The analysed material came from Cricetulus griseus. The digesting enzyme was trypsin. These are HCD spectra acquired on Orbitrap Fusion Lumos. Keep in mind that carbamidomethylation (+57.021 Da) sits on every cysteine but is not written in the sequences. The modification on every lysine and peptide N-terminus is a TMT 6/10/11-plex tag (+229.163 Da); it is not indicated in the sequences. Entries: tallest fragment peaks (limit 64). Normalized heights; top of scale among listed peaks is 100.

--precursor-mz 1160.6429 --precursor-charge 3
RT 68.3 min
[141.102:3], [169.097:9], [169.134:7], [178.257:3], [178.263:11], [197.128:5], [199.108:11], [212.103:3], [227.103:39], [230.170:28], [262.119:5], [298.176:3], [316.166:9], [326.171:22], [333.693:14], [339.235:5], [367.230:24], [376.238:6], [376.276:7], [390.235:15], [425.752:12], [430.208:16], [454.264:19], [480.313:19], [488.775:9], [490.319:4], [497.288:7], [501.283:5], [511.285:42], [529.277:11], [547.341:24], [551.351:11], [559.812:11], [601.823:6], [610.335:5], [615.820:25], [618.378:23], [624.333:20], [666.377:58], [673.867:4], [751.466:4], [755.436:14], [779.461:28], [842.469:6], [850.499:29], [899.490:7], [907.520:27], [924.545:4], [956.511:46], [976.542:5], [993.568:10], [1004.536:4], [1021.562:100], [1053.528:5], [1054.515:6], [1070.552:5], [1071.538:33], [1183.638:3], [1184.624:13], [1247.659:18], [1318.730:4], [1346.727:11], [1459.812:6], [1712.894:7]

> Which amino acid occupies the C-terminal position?
Lysine (K).

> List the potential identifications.
1. HIADLAGNPEVILPVPAFNVINGGSHAGNK [99%]

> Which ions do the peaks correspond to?
141.10: int. PA-CO, 169.10: int. PA, 169.13: int. PV-CO, 197.13: int. PV, 199.11: int. PE-CO, 212.10: int. NP, 227.10: int. PE, 230.17: tag ion, 262.12: int. FN, 316.17: int. PAF, 326.17: int. PEV, 333.69: b4^2, 339.24: a1, 367.23: b1, 376.28: y1, 390.24: b5^2, 425.75: b6^2, 430.21: int. PAFN, 454.26: b7^2, 480.31: b2, 490.32: y2, 511.29: b8^2, 529.28: int. PAFNV, 547.34: y3, 551.35: b3, 559.81: b9^2, 615.82: b10-NH3^2, 618.38: y4, 624.33: b10^2, 666.38: b4, 673.87: b11^2, 751.47: a5, 755.44: y5, 779.46: b5, 842.47: y6, 850.50: b6, 899.49: y7, 907.52: b7, 956.51: y8, 993.57: a8, 1004.54: b8-NH3, 1021.56: b8, 1053.53: y9-NH3, 1070.55: y9, 1183.64: y10, 1247.66: b10, 1318.73: a11, 1346.73: b11, 1459.81: b12

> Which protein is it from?
phosphopyruvate hydratase (LOC113830659, A0A9J7JD91), residues 133 to 162; it is shared, with other genes numbering 5.

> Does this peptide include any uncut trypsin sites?
No missed sites.

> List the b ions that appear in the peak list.
b1, b2, b3, b4, b5, b6, b7, b8, b9, b10, b11 and b12.